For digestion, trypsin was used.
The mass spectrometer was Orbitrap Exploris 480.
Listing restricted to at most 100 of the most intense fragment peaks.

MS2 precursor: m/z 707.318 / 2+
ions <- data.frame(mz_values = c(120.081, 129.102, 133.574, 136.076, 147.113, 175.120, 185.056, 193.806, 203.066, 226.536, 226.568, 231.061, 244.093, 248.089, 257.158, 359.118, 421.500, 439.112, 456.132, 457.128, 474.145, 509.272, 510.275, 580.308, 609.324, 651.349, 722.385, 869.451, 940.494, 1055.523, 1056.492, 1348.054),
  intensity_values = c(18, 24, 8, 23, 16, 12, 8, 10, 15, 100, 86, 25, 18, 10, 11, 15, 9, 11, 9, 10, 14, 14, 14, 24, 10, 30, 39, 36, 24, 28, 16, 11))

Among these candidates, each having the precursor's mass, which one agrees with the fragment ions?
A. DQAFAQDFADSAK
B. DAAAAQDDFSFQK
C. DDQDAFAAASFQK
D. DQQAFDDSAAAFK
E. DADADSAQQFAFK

C
Looking at matched b and y ions, we get 2 for A, 2 for B, 11 for C, 2 for D and 1 for E.

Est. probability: 0.99
Explained peaks: 120.081 (immonium F); 129.102 (y(1)-H2O); 147.113 (y(1)); 203.066 (a(2)); 231.061 (b(2)); 244.093 (int. DQ); 359.118 (b(3)); 456.132 (b(4)-H2O); 457.128 (b(4)-NH3); 474.145 (b(4)); 509.272 (y(4)); 580.308 (y(5)); 651.349 (y(6)); 722.385 (y(7)); 869.451 (y(8)); 940.494 (y(9)); 1055.523 (y(10))